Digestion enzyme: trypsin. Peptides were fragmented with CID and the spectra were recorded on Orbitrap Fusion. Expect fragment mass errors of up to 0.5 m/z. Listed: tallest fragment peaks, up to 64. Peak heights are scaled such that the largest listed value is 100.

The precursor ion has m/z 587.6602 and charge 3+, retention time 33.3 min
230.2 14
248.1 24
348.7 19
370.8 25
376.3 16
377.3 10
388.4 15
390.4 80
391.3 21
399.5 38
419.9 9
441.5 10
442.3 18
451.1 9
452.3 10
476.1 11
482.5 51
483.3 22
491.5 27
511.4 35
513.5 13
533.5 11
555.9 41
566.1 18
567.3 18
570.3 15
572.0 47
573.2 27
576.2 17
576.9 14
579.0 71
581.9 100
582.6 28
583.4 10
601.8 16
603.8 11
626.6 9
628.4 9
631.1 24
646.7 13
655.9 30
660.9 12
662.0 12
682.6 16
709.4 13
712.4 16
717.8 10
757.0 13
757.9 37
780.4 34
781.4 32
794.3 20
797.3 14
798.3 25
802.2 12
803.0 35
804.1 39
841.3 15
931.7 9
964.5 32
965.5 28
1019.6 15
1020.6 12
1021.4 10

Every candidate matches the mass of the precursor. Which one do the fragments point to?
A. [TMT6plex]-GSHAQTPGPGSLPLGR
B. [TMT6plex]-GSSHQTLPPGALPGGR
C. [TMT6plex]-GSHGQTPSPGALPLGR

Answer: C
b and y ions that find a matching peak: 8 for A, 4 for B and 14 for C.

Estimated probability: 0.90
Ions assigned: b5^2 (348.7); b6^2 (399.5); y4 (442.3); y10^2 or b8-18^2 (482.5); b8^2 (491.5); b3 (511.4); y11^2 (533.5); p-18^3 (581.9); b11^2 (603.8); y8 (780.4); b15^2 (794.3); b6 (797.3); y10 (964.5)